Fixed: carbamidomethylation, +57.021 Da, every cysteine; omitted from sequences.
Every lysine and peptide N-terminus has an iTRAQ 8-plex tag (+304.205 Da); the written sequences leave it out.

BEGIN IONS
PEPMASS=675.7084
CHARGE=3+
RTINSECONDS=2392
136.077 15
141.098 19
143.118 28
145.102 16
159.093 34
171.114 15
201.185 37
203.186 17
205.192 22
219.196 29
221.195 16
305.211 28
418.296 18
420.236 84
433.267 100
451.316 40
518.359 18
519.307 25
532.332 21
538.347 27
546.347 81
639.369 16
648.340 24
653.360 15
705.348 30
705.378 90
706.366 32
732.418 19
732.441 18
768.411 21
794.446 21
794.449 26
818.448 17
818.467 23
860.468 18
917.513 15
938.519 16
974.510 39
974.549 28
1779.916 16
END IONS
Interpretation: QIWQNLGLDDSK
Estimated confidence: 99%
Theoretical neutral mass: 2024.1152 Da
Share of listed intensity explained: 35%
From protein: Alanine--tRNA ligase (AARS1, A0ABI7WAV0)
Location: 154-165
Species: Felis catus
Measured neutral mass: 2024.103 Da
Marked peaks:
  159.093 Imm-W
  305.211 whole tag
  433.267 b1
  451.316 y1
  518.359 a2
  538.347 y2
  546.347 b2
  732.441 b3
  768.411 y4
  938.519 y6
  974.549 b5

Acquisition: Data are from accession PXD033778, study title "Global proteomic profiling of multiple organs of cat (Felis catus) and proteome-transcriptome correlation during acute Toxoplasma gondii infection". organism=Felis catus. Tissue lysed in urea/thiourea, trypsin digestion, 8-plex iTRAQ labelling, SCX into 20 fractions, nanoLC on C18, TripleTOF 5600 data-dependent acquisition. Protease: trypsin. The instrument was TripleTOF 5600.